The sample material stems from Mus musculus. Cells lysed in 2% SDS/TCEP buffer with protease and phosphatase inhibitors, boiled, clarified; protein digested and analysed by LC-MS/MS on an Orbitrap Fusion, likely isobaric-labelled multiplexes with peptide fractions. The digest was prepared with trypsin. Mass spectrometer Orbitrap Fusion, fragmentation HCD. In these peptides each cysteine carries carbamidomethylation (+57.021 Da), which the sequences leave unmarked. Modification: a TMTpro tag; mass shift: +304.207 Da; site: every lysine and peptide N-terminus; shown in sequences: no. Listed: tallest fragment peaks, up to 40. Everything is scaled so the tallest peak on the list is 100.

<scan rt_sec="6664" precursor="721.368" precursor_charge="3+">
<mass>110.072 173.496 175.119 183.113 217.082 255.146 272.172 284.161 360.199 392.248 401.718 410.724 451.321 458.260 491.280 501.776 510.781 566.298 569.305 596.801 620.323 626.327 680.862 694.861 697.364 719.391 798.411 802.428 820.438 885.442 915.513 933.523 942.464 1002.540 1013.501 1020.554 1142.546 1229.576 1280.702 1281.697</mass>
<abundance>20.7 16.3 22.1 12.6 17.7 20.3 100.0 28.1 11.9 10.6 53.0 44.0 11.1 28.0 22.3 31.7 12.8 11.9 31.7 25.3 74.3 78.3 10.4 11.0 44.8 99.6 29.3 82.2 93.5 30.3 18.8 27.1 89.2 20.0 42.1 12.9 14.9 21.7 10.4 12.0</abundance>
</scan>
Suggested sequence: ADEVTLSEAGSTAGPAEPR
Probability correct: 99%
Modifications: only the fixed ones
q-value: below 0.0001
Organism: Mus musculus
Precursor neutral mass: 2161.082 Da
Labelled peaks: 272.172 y2, 719.391 b4, 820.438 b5, 942.464 y10, 802.428 b5-H2O, 626.327 y6, 620.323 b3, 697.364 y7, 1013.501 y11, 569.305 y5, 885.442 y9, 798.411 y8, 933.523 b6, 491.280 b2, 175.119 y1, 1229.576 y13, 255.146 y2-NH3, 1002.540 b7-H2O, 915.513 b6-H2O, 217.082 SE internal, 1142.546 y12, 1020.554 b7